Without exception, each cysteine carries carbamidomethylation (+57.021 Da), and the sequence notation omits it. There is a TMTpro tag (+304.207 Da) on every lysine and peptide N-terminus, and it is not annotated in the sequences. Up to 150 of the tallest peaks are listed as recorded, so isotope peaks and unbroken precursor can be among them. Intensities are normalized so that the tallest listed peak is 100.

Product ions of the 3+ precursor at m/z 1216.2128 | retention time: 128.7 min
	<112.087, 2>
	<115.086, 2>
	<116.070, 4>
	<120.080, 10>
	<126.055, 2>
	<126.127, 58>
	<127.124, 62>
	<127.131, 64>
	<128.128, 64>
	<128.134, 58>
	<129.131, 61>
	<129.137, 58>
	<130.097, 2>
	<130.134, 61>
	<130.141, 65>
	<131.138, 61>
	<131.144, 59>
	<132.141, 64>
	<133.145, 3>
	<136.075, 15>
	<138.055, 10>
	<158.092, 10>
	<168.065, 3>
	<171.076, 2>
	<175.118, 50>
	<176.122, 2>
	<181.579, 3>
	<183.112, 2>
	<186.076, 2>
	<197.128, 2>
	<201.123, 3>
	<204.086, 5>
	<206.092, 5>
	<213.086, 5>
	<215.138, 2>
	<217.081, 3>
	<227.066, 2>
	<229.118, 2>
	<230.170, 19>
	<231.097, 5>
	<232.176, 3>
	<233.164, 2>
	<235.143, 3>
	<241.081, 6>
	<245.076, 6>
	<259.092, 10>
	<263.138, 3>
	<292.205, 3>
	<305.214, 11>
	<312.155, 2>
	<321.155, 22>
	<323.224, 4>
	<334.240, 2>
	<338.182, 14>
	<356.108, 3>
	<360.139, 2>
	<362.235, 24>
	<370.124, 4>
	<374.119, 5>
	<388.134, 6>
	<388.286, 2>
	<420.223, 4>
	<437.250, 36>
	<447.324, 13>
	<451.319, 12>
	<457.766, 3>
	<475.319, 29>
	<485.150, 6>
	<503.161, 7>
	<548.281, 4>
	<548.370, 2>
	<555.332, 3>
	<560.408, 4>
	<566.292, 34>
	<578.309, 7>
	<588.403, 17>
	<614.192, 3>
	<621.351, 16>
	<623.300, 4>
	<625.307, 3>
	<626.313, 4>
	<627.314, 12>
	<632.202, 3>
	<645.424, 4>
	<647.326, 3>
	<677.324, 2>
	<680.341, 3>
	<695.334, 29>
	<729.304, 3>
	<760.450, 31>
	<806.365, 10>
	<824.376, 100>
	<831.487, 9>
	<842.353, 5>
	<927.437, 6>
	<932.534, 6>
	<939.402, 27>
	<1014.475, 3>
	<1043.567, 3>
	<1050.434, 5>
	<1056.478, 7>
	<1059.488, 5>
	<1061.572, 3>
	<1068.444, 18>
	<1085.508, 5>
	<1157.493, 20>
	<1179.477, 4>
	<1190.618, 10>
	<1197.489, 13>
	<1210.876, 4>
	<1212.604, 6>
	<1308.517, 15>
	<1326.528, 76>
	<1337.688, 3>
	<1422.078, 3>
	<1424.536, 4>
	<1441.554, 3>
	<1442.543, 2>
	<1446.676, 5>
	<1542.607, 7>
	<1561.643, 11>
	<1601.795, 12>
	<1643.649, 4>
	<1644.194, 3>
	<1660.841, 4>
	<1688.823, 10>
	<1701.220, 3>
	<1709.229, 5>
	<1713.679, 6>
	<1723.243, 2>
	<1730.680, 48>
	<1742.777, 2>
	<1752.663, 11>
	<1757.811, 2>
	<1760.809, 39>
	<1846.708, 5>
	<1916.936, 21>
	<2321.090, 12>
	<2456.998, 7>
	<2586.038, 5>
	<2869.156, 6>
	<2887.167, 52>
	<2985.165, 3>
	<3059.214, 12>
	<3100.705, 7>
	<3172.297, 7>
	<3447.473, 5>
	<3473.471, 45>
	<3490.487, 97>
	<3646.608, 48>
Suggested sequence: GLLGDATEEFIESLDSTTDEEEDEEEVYR with a sodium ion in place of a proton (+21.982 Da) (unlocalised) (fairly high, 90%)
Source protein: E3 ubiquitin-protein ligase UBR4 (Ubr4, A2AN08) | Protein positions: 4443-4471 | Taxon: Mus musculus
Fragment assignments: 112.087 -> imm. R-NH3 | 120.080 -> imm. F | 126.127 -> reporter | 127.124 -> reporter | 127.131 -> reporter | 128.128 -> reporter | 128.134 -> reporter | 129.131 -> reporter | 129.137 -> reporter | 130.134 -> reporter | 130.141 -> reporter | 131.138 -> reporter | 131.144 -> reporter | 132.141 -> reporter | 133.145 -> reporter | 136.075 -> imm. Y | 158.092 -> y1-NH3 | 175.118 -> y1 | 176.122 -> y1 iso1 | 183.112 -> int. SL-H2O | 201.123 -> int. SL | 213.086 -> int. TE-H2O | 217.081 -> int. TD | 227.066 -> int. DE-H2O | 229.118 -> int. LD | 231.097 -> int. TE | 235.143 -> int. VY-CO | 241.081 -> int. EE-H2O | 245.076 -> int. DE | 259.092 -> int. EE | 263.138 -> int. VY | 305.214 -> intact tag | 321.155 -> y2-NH3 | 334.240 -> a1 | 338.182 -> y2 | 356.108 -> int. DEE-H2O | 360.139 -> int. TEE | 362.235 -> b1 | 370.124 -> int. EEE-H2O | 374.119 -> int. DEE | 388.134 -> int. EEE | 420.223 -> y3-NH3 | 437.250 -> y3 | 447.324 -> a2 | 475.319 -> b2 | 503.161 -> int. DEEE | 548.281 -> y4-H2O | 560.408 -> a3 | 566.292 -> y4 | 588.403 -> b3 | 645.424 -> b4 | 677.324 -> y5-H2O | 695.334 -> y5 | 760.450 -> b5 | 806.365 -> y6-H2O | 824.376 -> y6 | 831.487 -> b6 | 932.534 -> b7 | 939.402 -> y7 | 1043.567 -> b8-H2O | 1050.434 -> y8-H2O | 1061.572 -> b8 | 1068.444 -> y8 | 1179.477 -> y9-H2O | 1190.618 -> b9 | 1197.489 -> y9 | 1308.517 -> y10-H2O | 1326.528 -> y10 | 1337.688 -> b10 | 1424.536 -> y11-NH3 | 1441.554 -> y11 | 1542.607 -> y12 | 1601.795 -> b12 | 1643.649 -> y13 | 1660.841 -> a13 | 1688.823 -> b13 | 1730.680 -> y14 | 1916.936 -> b15 | 2321.090 -> b19 | 2456.998 -> y20 | 2586.038 -> y21 | 2869.156 -> y24-H2O | 2887.167 -> y24 | 2985.165 -> y25-NH3 | 3059.214 -> y26 | 3172.297 -> y27 | 3646.608 -> prec

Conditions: Derived from Mus musculus. The peptides come from proteins digested with trypsin. Note that the instrument was Orbitrap Fusion Lumos.